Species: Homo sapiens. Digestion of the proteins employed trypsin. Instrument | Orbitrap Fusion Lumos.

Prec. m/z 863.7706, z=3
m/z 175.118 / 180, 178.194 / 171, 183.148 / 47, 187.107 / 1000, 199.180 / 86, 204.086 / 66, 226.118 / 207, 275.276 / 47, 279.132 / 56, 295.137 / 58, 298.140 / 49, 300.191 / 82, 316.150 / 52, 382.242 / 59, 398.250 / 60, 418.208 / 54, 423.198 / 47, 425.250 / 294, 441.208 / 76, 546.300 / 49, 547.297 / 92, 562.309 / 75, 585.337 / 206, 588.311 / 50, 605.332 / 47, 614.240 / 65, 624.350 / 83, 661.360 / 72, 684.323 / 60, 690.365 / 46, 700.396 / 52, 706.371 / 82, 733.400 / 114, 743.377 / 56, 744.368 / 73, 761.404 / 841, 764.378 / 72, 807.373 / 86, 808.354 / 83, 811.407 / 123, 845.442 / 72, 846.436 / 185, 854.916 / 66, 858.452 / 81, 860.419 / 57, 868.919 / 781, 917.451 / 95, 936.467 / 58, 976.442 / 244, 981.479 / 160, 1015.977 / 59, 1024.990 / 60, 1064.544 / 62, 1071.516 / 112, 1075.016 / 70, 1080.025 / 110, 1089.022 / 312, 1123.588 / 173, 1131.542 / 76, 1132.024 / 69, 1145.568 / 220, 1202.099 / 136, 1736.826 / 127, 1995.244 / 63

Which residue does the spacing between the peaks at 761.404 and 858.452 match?
The spacing of 97.048 matches proline (P), whose residue mass is 97.053.

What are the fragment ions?
187.11 y2; 761.40 b7; 868.92 b17++; 1089.02 b21++; 1145.57 b22++; 226.12 internal-PQ; 1123.59 b11; 981.48 b19++; 1202.10 b23++; 1736.83 b17; 811.41 b16++; 1080.03 b21-H2O++; 917.45 b18++; 624.35 b6; 300.19 y3; 858.45 b8; 441.21 internal-PQSQ; 562.31 b11++; 744.37 b7-NH3; 661.36 b13++; 614.24 internal-PTGQDD; 398.25 b4; 1024.99 b20++; 1015.98 b20-H2O++; 860.42 b17-NH3++

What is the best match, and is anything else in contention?
GLARPEHPPPAPTGQDDPQSQLLPA
Certainty: very high

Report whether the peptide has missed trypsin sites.
The peptide contains none.

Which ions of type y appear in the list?
y2 and y3.